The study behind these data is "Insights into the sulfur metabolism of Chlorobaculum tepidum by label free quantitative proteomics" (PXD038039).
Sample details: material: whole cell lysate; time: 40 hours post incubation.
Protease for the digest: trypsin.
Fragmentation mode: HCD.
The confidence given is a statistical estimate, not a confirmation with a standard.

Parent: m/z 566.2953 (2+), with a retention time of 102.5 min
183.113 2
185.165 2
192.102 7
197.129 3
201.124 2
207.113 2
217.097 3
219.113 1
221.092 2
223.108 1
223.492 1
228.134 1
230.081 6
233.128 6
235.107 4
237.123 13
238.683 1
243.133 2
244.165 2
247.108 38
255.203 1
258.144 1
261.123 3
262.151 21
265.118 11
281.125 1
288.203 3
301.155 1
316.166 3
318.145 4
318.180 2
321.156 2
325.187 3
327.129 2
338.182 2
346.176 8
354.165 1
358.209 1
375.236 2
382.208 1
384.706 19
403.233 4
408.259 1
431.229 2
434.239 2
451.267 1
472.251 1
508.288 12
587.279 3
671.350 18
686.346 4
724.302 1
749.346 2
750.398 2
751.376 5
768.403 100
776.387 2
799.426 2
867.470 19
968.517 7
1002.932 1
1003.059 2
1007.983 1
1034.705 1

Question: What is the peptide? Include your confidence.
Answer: YTVPYGLYR 99%

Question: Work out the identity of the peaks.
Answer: internal TV-H2O (183.113), internal VP (197.129), internal TV (201.124), internal YG (221.092), internal PY-CO (233.128), a2 (237.123), b2-H2O (247.108), internal PY (261.123), b2 (265.118), internal PYG (318.145), y2-NH3 (321.156), y2 (338.182), b3-H2O (346.176), y6^2+ (384.706), internal PYGL (431.229), y7^2+ (434.239), y3 (451.267), y4 (508.288), y5 (671.350), y6-NH3 (751.376), y6 (768.403), y7 (867.470), y8 (968.517)

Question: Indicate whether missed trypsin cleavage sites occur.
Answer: No site was missed.

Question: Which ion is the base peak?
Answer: It is y6 at m/z 768.403: the last 6 residues (PYGLYR), charge 1+.

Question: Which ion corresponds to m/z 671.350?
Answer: Peak at m/z 671.350, assigned y5: the last 5 residues (YGLYR), charge 1+.